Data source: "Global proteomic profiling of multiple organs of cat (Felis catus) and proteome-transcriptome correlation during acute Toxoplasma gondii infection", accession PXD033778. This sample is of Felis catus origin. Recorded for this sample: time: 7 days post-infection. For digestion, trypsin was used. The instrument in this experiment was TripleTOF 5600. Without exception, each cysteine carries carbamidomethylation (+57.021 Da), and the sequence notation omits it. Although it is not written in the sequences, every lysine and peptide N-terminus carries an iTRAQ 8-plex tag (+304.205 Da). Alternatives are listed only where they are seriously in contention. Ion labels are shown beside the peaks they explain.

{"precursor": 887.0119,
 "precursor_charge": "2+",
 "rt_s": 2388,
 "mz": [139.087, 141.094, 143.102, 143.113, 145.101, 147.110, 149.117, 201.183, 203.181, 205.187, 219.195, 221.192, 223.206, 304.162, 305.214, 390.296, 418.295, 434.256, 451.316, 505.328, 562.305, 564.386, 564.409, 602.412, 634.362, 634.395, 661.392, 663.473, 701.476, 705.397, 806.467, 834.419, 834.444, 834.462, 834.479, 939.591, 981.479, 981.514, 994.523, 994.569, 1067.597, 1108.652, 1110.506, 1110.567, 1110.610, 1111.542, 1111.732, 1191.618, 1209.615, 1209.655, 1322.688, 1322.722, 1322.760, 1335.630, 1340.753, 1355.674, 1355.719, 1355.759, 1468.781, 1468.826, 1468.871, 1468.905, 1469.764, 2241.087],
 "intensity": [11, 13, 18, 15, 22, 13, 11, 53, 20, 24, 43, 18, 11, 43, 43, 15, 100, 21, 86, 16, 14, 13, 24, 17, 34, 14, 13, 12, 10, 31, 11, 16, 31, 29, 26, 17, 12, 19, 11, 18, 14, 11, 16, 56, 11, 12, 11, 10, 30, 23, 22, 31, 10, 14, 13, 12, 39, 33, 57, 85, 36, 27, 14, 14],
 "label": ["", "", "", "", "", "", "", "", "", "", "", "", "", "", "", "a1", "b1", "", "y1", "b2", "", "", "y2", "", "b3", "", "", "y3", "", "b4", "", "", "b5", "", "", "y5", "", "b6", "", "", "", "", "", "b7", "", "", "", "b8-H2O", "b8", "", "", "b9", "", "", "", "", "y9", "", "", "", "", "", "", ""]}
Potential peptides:
1) LSEAEFEVLK (confidence 99%)
Mods: only the fixed ones
Molecular formula: C67[13C]14H133N17[15N]2O24
Theoretical neutral mass: 1772.0181 Da
Mass error: -5.0 ppm
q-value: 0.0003
Protein's organism: Felis catus
Neutral mass: 1772.009 Da
Stretches of unproven order: none